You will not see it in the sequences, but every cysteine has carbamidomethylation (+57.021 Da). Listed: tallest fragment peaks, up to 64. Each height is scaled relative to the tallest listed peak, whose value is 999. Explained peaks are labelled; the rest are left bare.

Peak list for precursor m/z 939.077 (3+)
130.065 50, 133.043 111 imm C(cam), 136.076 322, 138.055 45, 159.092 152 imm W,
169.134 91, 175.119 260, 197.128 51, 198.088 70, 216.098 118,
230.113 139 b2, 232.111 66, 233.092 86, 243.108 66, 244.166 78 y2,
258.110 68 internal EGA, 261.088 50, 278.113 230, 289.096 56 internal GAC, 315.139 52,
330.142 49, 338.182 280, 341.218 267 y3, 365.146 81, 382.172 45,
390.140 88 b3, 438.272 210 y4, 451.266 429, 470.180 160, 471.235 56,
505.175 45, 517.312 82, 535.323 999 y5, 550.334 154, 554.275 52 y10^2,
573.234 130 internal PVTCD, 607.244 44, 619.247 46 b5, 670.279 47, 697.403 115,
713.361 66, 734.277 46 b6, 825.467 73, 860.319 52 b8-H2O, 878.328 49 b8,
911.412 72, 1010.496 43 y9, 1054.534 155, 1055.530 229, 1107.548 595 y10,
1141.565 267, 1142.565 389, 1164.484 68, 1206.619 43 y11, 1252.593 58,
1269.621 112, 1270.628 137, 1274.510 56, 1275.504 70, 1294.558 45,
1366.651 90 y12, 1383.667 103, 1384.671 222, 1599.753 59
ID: TQCTQDGSWQEGACVPVTCDPPPPK (confident)
Modified residues: only the fixed ones
Molecular formula: C117H179N33O42S3
Intensity explained: 38%
Cleavages seen: 13 of 24
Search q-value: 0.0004
Protein: Pappalysin-1 (PAPPA, Q13219)
Location: 1397-1421
Protein's organism: Homo sapiens
Neutral mass: 2814.209 Da

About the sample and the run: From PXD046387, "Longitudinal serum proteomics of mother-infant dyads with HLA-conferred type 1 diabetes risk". The analysed material came from Homo sapiens. Enzyme used for proteolysis: trypsin. Fragmentation was carried out by HCD, with Q Exactive HF as the instrument.